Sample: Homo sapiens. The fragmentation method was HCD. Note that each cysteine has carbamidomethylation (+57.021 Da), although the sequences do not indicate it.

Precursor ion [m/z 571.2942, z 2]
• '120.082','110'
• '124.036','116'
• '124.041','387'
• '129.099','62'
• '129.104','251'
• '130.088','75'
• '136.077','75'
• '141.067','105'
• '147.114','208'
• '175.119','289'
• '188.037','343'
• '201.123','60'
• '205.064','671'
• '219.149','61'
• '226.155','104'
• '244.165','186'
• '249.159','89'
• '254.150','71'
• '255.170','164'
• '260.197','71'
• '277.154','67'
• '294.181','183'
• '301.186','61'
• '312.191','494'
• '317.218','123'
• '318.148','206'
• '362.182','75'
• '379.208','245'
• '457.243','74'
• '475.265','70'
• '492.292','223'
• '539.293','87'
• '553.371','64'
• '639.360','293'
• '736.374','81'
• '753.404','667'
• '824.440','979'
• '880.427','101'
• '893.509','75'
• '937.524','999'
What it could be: {"GM[Oxidation]LANFLGFR": "99%"}
Calculated mass: 1140.5750 Da; Mass error: -1.0 ppm; Explained intensity: 60%; Bonds covered: 7 of 9; Protein match: Angiotensinogen (AGT, P01019); Stretches of unproven order: G1-M2, G8-F9
Assigned peaks: {"937.524": "y8", "824.440": "y7", "205.064": "b2", "753.404": "y6", "639.360": "y5", "175.119": "y1", "379.208": "y3", "492.292": "y4", "318.148": "b3", "120.082": "immonium F", "141.067": "b2-CH4SO", "539.293": "prec-CH4SO++", "736.374": "y6-NH3", "362.182": "y3-NH3", "254.150": "b3-CH4SO", "475.265": "y4-NH3"}